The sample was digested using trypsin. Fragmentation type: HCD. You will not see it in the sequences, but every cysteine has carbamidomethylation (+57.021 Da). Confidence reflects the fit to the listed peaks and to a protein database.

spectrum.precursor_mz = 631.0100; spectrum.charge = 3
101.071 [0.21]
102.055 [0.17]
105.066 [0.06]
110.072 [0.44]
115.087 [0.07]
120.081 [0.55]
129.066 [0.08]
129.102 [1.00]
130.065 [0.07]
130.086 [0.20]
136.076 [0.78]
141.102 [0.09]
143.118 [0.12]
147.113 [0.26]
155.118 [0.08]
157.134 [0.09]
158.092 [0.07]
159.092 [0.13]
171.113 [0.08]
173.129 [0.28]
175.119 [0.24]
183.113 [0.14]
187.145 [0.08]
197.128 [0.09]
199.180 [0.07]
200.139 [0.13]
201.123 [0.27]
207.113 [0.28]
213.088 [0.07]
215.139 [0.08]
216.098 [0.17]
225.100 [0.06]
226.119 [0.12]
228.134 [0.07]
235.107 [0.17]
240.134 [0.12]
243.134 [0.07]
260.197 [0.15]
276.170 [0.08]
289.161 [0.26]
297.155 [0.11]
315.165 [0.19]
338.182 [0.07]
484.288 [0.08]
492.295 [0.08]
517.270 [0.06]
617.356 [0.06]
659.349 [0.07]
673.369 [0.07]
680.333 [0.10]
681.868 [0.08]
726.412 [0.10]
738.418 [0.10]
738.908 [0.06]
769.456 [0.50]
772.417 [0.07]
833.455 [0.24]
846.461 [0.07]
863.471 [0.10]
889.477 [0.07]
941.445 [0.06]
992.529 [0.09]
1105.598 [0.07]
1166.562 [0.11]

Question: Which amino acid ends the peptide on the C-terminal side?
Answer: Lysine (K).

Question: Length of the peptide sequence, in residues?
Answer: The peptide has 16 residues.

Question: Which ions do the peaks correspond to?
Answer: 101.071 -> Imm-Q; 102.055 -> Imm-E; 110.072 -> Imm-H; 129.102 -> y1-H2O; 130.086 -> y1-NH3; 147.113 -> y1; 173.129 -> a2; 183.113 -> b2-H2O; 201.123 -> b2; 260.197 -> y2; 338.182 -> internal ISH; 484.288 -> y4; 617.356 -> y10^2+; 681.868 -> y11^2+; 726.412 -> y6; 738.418 -> y12^2+; 863.471 -> y7; 889.477 -> y15^2+; 1105.598 -> y9

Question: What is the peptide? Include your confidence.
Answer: LSSQIEKLEHEISHLK
Probability: 90%

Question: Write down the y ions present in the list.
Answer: y1, y2, y4, y6, y7, y9, y10, y11, y12 and y15.

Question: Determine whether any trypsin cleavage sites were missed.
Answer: The sequence shows 1: after K7.